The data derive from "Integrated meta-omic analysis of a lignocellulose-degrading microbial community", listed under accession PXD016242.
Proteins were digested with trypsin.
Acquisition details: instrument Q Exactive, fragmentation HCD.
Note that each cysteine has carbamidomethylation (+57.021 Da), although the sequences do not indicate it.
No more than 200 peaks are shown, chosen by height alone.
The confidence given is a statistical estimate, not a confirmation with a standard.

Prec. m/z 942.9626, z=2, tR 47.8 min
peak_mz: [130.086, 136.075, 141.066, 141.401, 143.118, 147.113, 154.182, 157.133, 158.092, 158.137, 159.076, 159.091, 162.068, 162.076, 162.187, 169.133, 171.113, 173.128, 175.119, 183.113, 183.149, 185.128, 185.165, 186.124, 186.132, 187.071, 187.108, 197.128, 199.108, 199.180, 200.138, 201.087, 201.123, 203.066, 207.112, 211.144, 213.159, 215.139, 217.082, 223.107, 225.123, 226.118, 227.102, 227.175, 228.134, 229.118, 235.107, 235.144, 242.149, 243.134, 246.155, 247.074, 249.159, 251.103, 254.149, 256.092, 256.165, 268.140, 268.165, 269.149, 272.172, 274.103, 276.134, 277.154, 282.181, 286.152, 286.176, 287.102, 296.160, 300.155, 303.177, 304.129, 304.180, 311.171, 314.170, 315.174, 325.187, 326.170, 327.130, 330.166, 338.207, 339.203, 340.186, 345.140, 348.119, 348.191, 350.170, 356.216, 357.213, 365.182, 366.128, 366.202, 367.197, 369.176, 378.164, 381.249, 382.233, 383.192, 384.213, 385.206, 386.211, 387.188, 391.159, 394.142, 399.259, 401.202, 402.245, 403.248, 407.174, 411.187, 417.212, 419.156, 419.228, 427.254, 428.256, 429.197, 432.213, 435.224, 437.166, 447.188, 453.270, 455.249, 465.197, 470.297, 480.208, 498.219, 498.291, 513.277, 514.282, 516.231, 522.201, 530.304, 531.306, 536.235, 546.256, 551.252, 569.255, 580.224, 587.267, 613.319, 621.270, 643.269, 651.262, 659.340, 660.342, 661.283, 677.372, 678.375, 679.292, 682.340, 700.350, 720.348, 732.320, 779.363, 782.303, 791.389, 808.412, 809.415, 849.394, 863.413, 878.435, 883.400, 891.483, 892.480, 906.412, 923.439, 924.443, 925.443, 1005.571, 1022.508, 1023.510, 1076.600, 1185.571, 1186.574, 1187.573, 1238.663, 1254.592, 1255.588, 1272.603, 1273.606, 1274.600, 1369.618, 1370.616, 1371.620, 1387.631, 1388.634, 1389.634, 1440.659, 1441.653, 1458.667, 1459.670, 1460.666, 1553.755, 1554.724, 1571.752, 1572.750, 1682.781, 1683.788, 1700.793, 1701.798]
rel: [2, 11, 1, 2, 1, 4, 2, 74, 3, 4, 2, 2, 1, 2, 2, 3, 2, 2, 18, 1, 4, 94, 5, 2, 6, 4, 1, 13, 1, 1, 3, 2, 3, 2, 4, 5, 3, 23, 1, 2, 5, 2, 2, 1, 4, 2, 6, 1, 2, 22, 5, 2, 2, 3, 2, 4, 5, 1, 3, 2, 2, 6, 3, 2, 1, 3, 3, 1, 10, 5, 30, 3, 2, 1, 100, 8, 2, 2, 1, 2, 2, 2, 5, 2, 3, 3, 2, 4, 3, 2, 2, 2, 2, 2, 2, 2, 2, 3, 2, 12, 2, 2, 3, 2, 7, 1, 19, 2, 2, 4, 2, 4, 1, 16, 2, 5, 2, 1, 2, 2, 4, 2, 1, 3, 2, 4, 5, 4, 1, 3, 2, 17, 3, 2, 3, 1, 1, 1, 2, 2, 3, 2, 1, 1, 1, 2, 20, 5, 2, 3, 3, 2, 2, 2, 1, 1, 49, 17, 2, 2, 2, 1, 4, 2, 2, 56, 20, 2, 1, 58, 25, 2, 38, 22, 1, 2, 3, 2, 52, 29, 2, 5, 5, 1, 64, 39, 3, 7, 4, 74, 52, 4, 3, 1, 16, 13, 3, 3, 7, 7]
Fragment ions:
175.119	y1
246.155	y2
303.177	y3
402.245	y4
530.304	y5
677.372	y6
808.412	y7
923.439	y8
1022.508	y9
1185.571	y10
1272.603	y11
1387.631	y12
1458.667	y13
1571.752	y14
1700.793	y15
185.128	b2
314.170	b3
427.254	b4
498.291	b5
613.319	b6
700.350	b7
863.413	b8
158.092	y1-NH3
286.152	y3-NH3
513.277	y5-NH3
791.389	y7-NH3
906.412	y8-NH3
1254.592	y11-H2O
1369.618	y12-H2O
1440.659	y13-H2O
1554.724	y14-NH3
1682.781	y15-H2O
296.160	b3-H2O
682.340	b7-H2O
157.133	a2
286.176	a3
399.259	a4
470.297	a5
159.076	int(AD-CO)
187.071	int(AD)
200.138	int(QV-CO)
203.066	int(DS)
215.139	int(IE-CO)
223.107	int(SY-CO)
225.123	int(IE-H2O)
228.134	int(QV)
243.134	int(IE)
247.074	int(DM)
251.103	int(SY)
256.092	int(ADS-H2O)
274.103	int(ADS)
276.134	int(FQ)
300.155	int(IAD)
338.207	int(IEI-H2O)
348.119	int(DSY-H2O)
350.170	int(SYV)
356.216	int(IEI)
366.128	int(DSY)
378.164	int(YVD)
387.188	int(IADS)
394.142	int(DMF)
407.174	int(MFQ)
429.197	int(EIAD)
437.166	int(ADSY)
465.197	int(DSYV)
522.201	int(DMFQ)
136.075	immonium Y
158.137	a2 M+1
186.132	b2 M+1
304.180	y3 M+1
315.174	b3 M+1
403.248	y4 M+1
428.256	b4 M+1
514.282	y5-NH3 M+1
531.306	y5 M+1
678.375	y6 M+1
809.415	y7 M+1
924.443	y8 M+1
925.443	y8 M+2
1023.510	y9 M+1
1186.574	y10 M+1
1187.573	y10 M+2
1255.588	y11-H2O M+1
1273.606	y11 M+1
1274.600	y11 M+2
1370.616	y12-H2O M+1
1371.620	y12-H2O M+2
1388.634	y12 M+1
1389.634	y12 M+2
1441.653	y13-H2O M+1
1459.670	y13 M+1
1460.666	y13 M+2
1572.750	y14 M+1
1683.788	y15-H2O M+1
1701.798	y15 M+1
Putative IDs: {"AIEIADSYVDMFQVGAR": "99%"}
PTMs: none
Theoretical neutral mass: 1883.9087 Da
Precursor error: +1.0 ppm
Backbone bonds with an ion: 15 of 16
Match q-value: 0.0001
Protein match: Phospho-2-dehydro-3-deoxyheptonate aldolase (Cthe_1795, A3DGD7)
Protein positions: 170-186
Species: Acetivibrio thermocellus
Residues whose order the peaks leave open: A1-I2